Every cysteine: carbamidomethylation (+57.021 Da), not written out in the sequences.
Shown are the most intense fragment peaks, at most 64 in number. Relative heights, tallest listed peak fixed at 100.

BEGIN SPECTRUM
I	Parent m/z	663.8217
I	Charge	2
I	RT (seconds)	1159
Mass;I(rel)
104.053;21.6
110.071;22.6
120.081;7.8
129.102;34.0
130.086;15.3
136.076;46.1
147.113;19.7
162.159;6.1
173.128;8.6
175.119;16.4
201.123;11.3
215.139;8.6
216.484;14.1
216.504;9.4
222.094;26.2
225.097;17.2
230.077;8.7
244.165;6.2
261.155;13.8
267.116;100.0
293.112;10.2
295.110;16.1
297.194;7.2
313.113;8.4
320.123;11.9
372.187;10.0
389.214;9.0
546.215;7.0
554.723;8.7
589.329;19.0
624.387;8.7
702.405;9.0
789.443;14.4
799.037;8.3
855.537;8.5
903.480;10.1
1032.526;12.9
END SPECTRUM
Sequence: MYENSLSLQNK (confidence 99%)
Intensity explained: 64%; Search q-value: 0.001; Taxon: Anncaliia algerae; Neutral mass: 1325.629 Da
Identified fragments:
y1 147.113
y2 261.155
y3 389.214
y5 589.329
y6 702.405
y7 789.443
y8 903.480
y9 1032.526
b2 295.110
y1-H2O 129.102
y1-NH3 130.086
y3-NH3 372.187
a2 267.116
internal-SL-CO 173.128
internal-SL 201.123
internal-YE 293.112
immonium M 104.053
immonium Y 136.076

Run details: Species sampled: Anncaliia algerae. The sample: material: purified polar tubes from germinated spores; extract: 2.5% SDS extract. Digestion was done with trypsin. MS2 spectra: HCD, acquired on Q Exactive HF.